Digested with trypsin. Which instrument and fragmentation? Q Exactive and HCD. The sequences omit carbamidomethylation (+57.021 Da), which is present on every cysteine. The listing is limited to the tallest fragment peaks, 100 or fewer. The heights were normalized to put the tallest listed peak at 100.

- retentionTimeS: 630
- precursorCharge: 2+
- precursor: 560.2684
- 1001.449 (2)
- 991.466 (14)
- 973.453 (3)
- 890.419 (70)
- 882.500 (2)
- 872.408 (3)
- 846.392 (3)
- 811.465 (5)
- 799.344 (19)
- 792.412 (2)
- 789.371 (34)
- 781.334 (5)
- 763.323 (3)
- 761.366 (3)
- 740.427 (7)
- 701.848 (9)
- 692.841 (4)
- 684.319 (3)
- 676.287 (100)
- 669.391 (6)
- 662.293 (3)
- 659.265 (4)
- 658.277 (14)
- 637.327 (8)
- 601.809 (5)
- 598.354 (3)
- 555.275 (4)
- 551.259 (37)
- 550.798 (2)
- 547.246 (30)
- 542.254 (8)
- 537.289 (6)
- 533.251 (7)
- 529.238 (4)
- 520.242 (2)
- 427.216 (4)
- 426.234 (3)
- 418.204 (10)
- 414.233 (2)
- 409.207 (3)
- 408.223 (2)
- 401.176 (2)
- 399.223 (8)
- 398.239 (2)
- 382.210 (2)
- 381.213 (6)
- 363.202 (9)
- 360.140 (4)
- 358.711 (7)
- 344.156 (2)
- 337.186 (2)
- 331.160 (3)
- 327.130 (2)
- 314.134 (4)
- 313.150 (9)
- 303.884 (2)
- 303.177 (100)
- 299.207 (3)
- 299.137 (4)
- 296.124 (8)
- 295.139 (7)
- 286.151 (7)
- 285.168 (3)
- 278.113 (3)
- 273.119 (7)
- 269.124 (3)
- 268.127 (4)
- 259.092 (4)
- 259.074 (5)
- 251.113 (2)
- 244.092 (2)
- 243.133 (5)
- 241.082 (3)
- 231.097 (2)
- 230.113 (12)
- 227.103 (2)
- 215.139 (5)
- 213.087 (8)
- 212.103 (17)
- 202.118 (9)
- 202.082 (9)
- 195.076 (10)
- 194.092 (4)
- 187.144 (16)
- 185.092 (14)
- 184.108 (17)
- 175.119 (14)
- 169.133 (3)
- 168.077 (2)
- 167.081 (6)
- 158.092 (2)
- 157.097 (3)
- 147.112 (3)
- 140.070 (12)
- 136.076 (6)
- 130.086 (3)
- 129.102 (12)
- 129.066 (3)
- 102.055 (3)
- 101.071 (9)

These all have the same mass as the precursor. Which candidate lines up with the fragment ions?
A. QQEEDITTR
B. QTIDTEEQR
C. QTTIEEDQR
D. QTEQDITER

C, QTTIEEDQR.

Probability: 99%
Assigned peaks: a(1) at 101.071, immonium E at 102.055, y(1)-NH3 at 158.092, y(1) at 175.119, int TI-CO at 187.144, a(2) at 202.118, b(2)-H2O at 212.103, b(2)-NH3 at 213.087, int TI at 215.139, b(2) at 230.113, int EE-CO at 231.097, int EE-H2O at 241.082, int IE at 243.133, int DQ at 244.092, int EE at 259.092, y(2)-H2O at 285.168, y(2)-NH3 at 286.151, y(2) at 303.177, b(3)-H2O at 313.150, b(3)-NH3 at 314.134, b(3) at 331.160, y(3)-NH3 at 401.176, y(3) at 418.204, b(4)-H2O at 426.234, b(4)-NH3 at 427.216, y(4)-H2O at 529.238, y(4) at 547.246, parent-H2O^2 at 551.259, b(5)-H2O at 555.275, y(5)-H2O at 658.277, y(5)-NH3 at 659.265, y(5) at 676.287, b(6)-H2O at 684.319, y(6) at 789.371, b(7)-H2O at 799.344, y(7)-H2O at 872.408, y(7) at 890.419, y(8)-H2O at 973.453, y(8) at 991.466